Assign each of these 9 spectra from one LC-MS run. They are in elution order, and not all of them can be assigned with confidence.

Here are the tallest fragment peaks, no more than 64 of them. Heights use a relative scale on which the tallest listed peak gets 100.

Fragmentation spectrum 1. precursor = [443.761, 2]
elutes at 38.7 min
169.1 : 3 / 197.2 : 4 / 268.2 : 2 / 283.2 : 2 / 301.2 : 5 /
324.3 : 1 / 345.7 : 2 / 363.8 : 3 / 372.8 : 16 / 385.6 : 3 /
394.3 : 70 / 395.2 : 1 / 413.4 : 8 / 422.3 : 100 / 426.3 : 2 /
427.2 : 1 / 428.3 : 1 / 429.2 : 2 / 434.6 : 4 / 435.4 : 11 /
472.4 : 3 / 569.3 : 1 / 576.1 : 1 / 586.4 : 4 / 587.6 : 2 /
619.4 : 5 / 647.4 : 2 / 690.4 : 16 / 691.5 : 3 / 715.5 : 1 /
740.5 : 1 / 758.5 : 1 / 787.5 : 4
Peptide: VPAFK(carb)PGK [0.80]
Peaks accounted for: 301.2 y3, 472.4 y4, 619.4 y5, 690.4 y6, 787.5 y7, 394.3 y7++, 197.2 b2, 268.2 b3, 586.4 b5, 169.1 a2, 691.5 y6 M+1

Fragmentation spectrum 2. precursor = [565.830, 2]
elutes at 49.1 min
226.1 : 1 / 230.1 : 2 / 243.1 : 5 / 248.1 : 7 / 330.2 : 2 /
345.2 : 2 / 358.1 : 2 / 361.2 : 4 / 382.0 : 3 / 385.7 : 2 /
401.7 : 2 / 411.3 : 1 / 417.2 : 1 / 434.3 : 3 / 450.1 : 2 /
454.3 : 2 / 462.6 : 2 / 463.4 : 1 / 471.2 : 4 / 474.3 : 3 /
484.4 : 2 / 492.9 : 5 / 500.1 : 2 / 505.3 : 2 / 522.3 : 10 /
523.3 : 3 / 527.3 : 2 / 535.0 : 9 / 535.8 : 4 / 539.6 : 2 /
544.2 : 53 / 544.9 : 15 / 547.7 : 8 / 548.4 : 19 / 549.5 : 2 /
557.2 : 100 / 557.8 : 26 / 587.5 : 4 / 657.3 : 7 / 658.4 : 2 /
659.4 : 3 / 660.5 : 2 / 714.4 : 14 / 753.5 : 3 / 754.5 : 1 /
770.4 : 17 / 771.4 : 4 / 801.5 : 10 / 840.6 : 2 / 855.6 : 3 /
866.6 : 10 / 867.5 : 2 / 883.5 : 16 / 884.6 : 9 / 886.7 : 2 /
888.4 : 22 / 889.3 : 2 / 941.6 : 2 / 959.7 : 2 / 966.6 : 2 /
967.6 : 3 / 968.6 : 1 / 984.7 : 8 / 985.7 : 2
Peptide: (carb)-RSQELLITK [0.65]
Peaks accounted for: 248.1 y2, 361.2 y3, 474.3 y4, 587.5 y5, 544.2 b4, 657.3 b5, 770.4 b6, 883.5 b7, 984.7 b8, 230.1 y2-H2O, 753.5 b6-NH3, 866.6 b7-NH3, 967.6 b8-NH3, 855.6 a7, 557.2 precursor-H2O++, 658.4 b5 M+1, 754.5 b6-NH3 M+1, 771.4 b6 M+1, 867.5 b7-NH3 M+1, 884.6 b7 M+1, 968.6 b8-NH3 M+1, 985.7 b8 M+1

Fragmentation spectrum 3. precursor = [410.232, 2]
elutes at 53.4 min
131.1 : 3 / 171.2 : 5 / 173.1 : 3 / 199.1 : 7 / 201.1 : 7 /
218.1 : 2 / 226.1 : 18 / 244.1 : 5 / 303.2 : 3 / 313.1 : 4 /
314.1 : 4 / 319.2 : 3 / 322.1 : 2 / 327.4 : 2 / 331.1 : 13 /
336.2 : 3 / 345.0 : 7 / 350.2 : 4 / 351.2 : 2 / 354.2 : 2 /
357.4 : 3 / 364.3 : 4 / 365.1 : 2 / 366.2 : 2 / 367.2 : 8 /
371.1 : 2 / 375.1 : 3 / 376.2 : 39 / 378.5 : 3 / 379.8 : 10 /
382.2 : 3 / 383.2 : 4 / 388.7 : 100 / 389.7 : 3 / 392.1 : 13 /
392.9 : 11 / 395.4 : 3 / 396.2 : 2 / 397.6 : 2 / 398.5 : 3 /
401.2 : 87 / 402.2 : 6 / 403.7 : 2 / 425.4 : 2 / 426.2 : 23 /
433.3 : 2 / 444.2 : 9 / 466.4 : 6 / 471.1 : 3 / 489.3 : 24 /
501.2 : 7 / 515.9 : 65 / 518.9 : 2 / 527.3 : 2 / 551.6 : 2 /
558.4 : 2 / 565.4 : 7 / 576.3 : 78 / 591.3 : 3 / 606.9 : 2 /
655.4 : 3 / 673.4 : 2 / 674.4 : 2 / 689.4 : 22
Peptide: (carb)-SISLGTAK [0.90]
Modifications: carbamylation on the N-terminus | Formula: C34H62N10O13 | Intensity explained: 51% | Protein: Probable fructose-bisphosphate aldolase (fbaA, P13243) | Order taken from the database: A7-K8
Peaks accounted for: 218.1 y2, 319.2 y3, 376.2 y4, 489.3 y5, 576.3 y6, 689.4 y7, 131.1 b1, 244.1 b2, 331.1 b3, 444.2 b4, 501.2 b5, 201.1 y2-NH3, 226.1 b2-H2O, 313.1 b3-H2O, 426.2 b4-H2O, 303.2 a3, 401.2 precursor-H2O++

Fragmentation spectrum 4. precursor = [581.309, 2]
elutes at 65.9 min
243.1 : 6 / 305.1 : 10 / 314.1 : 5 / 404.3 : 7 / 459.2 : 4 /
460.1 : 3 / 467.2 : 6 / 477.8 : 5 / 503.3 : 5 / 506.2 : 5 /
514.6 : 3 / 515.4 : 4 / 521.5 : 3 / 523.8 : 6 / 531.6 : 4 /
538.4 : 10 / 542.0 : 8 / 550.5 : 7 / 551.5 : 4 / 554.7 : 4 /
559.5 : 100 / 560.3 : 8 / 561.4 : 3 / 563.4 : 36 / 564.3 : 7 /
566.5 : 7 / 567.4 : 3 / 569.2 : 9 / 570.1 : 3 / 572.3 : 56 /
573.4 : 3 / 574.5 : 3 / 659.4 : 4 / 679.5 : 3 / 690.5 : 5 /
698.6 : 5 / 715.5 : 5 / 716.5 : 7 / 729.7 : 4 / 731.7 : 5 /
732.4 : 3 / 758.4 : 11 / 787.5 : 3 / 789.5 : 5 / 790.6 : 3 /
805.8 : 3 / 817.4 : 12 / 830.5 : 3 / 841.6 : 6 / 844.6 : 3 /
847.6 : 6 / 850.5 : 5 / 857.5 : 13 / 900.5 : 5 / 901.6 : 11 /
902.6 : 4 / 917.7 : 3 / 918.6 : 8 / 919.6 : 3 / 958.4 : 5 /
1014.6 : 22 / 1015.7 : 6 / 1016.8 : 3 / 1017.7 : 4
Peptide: (carb)-TSLNEAVVTGK [0.90]
Modifications: carbamylation on the N-terminus | Formula: C48H84N14O19 | Intensity explained: 24% | Protein: Acetyl-coenzyme A carboxylase carboxyl transferase subunit beta (accD, C0SP93) | Order taken from the database: S2-L3, E5-A6, G10-K11
Peaks accounted for: 305.1 y3, 404.3 y4, 503.3 y5, 817.4 y8, 1017.7 y10, 459.2 b4, 659.4 b6, 758.4 b7, 857.5 b8, 958.4 b9, 572.3 precursor-H2O++

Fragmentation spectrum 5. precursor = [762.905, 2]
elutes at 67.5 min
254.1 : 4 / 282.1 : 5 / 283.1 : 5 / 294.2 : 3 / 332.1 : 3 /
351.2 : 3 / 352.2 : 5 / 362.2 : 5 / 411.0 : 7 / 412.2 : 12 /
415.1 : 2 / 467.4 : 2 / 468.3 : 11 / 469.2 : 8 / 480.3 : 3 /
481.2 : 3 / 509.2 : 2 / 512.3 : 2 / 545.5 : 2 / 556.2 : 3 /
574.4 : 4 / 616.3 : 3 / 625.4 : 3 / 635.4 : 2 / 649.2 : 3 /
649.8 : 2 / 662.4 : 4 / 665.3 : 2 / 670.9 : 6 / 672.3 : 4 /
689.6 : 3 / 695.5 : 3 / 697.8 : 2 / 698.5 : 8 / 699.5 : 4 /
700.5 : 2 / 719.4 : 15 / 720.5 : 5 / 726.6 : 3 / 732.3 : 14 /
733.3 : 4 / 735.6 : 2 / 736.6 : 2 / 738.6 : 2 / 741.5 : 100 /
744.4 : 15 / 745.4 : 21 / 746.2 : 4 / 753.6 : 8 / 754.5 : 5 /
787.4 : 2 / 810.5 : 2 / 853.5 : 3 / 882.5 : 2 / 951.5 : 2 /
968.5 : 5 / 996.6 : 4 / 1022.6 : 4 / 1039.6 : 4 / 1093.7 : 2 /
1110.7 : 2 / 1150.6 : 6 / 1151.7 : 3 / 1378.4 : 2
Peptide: LATEAADDILHGK(carb)K [0.85]
Modifications: carbamylation on K13 | Formula: C65H109N19O23 | Intensity explained: 18% | Protein: Ribose import binding protein RbsB (rbsB, P36949) | Order taken from the database: L1-A2, T3-E4, G12-K14
Peaks accounted for: 512.3 y4, 625.4 y5, 738.6 y6, 853.5 y7, 968.5 y8, 1039.6 y9, 670.9 y12++, 415.1 b4, 672.3 b7, 787.4 b8, 1150.6 b11, 951.5 y8-NH3, 1022.6 y9-NH3, 1093.7 y10-NH3, 468.3 b5-H2O, 882.5 b9-H2O, 753.6 precursor-H2O++, 1151.7 b11 M+1

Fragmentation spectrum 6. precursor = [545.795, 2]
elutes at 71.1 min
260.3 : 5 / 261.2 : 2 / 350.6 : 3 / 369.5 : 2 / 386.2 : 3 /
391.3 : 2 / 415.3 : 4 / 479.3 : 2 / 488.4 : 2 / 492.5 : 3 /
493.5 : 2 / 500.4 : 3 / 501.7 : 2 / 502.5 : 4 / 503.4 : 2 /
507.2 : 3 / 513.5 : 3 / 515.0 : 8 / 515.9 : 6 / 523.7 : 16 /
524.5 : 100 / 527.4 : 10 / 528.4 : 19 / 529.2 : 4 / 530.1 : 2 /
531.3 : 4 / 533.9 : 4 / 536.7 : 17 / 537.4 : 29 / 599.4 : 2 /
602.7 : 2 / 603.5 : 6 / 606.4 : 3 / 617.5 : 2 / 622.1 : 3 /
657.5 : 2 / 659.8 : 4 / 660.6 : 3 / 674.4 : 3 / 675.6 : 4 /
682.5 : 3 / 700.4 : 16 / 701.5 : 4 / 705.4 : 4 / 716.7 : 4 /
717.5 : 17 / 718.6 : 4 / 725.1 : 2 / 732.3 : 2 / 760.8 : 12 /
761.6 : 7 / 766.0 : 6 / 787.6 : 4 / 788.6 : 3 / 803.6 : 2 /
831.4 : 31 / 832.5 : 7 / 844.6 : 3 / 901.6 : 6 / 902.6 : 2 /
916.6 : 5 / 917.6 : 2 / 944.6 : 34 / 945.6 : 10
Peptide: (carb)-WRVNTMIK [0.85]
Modifications: carbamylation on the N-terminus | Formula: C48H79N15O12S | Intensity explained: 30% | Protein: Putative adenine deaminase YerA (yerA, O34909) | Order taken from the database: W1-R2
Peaks accounted for: 260.3 y2, 391.3 y3, 606.4 y5, 705.4 y6, 386.2 b2, 599.4 b4, 700.4 b5, 831.4 b6, 944.6 b7, 844.6 y7-NH3, 682.5 b5-H2O, 536.7 precursor-H2O++, 701.5 b5 M+1, 832.5 b6 M+1, 945.6 b7 M+1

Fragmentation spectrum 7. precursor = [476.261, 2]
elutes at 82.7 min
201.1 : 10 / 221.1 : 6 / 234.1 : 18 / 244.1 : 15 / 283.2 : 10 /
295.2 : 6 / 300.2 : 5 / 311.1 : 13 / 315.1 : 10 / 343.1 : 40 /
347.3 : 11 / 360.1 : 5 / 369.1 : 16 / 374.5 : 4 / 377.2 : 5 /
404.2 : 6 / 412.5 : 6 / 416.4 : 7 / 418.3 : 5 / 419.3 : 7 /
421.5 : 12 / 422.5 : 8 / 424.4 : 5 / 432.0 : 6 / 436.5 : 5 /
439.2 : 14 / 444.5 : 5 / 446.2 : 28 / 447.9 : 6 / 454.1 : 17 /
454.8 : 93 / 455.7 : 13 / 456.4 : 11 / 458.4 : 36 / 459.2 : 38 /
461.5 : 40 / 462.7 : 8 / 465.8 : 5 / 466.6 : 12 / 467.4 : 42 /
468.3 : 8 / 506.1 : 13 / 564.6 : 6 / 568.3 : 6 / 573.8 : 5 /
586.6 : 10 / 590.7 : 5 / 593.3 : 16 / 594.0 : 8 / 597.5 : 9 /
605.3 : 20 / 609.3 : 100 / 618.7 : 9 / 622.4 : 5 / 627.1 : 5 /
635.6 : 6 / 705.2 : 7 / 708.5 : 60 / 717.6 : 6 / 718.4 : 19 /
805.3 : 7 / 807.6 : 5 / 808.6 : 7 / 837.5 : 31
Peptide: (carb)-AEVYVLSK [0.85]
Modifications: carbamylation on the N-terminus | Formula: C43H70N10O14 | Intensity explained: 43% | Protein: Elongation factor Tu (tuf, P33166) | Order taken from the database: none
Peaks accounted for: 234.1 y2, 347.3 y3, 446.2 y4, 609.3 y5, 708.5 y6, 837.5 y7, 419.3 y7++, 244.1 b2, 343.1 b3, 506.1 b4, 605.3 b5, 718.4 b6, 805.3 b7, 315.1 a3, 467.4 precursor-H2O++

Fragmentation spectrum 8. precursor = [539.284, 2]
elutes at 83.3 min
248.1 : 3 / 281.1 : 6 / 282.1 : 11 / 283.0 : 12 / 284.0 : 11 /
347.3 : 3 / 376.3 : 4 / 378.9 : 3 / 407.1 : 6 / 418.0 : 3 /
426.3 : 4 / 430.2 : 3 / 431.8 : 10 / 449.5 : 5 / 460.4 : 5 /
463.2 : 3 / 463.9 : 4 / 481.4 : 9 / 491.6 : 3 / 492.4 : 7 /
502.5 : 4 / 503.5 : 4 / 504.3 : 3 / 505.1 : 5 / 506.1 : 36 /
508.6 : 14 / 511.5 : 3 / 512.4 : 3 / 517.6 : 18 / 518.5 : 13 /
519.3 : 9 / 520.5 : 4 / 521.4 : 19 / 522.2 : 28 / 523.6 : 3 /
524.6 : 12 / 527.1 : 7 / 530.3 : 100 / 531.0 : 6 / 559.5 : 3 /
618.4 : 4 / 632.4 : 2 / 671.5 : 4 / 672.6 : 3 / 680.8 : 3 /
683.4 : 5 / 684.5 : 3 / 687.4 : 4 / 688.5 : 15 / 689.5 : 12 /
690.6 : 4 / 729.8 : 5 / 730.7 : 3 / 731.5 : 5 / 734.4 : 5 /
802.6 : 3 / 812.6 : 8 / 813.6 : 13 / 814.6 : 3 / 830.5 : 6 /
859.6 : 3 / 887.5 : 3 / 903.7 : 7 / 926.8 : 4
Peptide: (carb)-MTDGAVLVTK [0.70]
Peaks accounted for: 347.3 y3, 460.4 y4, 559.5 y5, 687.4 y7, 519.3 b5, 618.4 b6, 731.5 b7, 830.5 b8, 430.2 b4-H2O, 530.3 precursor-H2O++

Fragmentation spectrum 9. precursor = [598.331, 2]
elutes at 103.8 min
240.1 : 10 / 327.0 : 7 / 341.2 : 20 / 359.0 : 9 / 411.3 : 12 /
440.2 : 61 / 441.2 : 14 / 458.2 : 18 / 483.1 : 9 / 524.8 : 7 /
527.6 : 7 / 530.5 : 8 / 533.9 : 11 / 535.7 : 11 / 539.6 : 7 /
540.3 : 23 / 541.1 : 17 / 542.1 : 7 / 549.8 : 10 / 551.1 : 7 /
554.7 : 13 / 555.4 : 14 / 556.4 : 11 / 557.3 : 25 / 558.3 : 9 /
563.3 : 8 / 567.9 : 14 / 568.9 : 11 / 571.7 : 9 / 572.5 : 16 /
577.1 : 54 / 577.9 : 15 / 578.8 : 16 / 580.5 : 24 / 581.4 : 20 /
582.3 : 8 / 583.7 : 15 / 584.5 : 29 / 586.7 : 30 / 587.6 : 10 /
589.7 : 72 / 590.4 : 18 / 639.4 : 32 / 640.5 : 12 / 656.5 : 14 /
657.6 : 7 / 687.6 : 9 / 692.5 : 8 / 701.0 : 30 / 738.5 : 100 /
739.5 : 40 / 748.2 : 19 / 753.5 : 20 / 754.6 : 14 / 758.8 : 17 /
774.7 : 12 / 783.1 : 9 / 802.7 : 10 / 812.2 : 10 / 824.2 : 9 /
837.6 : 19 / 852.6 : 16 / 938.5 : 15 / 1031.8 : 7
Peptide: (carb)-TITVVVETYK [0.85]
Modifications: carbamylation on the N-terminus | Formula: C54H90N12O18 | Intensity explained: 44% | Protein: Small ribosomal subunit protein uS17 (rpsQ, P12874) | Order taken from the database: T1-I2, T8-K10
Peaks accounted for: 411.3 y3, 540.3 y4, 639.4 y5, 738.5 y6, 837.6 y7, 938.5 y8, 458.2 b4, 557.3 b5, 656.5 b6, 240.1 b2-H2O, 341.2 b3-H2O, 440.2 b4-H2O, 589.7 precursor-H2O++, 441.2 b4-H2O M+1, 558.3 b5 M+1, 640.5 y5 M+1, 657.6 b6 M+1, 739.5 y6 M+1

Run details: Sample species: Bacillus subtilis subsp. subtilis str. 168. Enzymatic digestion was performed using trypsin. Precursors were fragmented using CID. The fragment scans are low resolution (about ±0.5 m/z).